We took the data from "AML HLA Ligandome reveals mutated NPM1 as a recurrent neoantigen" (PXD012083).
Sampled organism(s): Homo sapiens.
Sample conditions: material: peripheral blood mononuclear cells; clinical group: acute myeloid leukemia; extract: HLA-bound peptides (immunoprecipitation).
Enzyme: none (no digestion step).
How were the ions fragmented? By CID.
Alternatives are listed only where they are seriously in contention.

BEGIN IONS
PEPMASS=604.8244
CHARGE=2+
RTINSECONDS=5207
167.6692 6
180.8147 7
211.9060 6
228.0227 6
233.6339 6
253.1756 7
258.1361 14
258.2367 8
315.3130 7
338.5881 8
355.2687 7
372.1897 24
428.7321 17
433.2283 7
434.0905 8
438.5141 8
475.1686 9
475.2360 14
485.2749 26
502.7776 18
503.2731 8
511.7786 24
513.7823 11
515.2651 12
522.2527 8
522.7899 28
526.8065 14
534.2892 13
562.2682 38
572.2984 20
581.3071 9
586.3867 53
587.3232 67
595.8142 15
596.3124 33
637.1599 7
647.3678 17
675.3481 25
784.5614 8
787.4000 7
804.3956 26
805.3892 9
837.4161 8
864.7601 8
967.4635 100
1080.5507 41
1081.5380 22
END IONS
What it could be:
#1 KIYEISNRW (confidence 0.99)
Mods: none | Molecular formula: C56H85N15O15 | Theoretical neutral mass: 1207.6350 Da | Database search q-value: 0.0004 | Species: Homo sapiens | Measured neutral mass: 1207.634 Da | Residues whose order the peaks leave open: N7-R8
Fragment ions: 475.2360: y3, 562.2682: y4, 675.3481: y5, 804.3956: y6, 967.4635: y7, 1080.5507: y8, 534.2892: b4, 647.3678: b5, 502.7776: b8++, 595.8142: parent-H2O++, 596.3124: parent-NH3++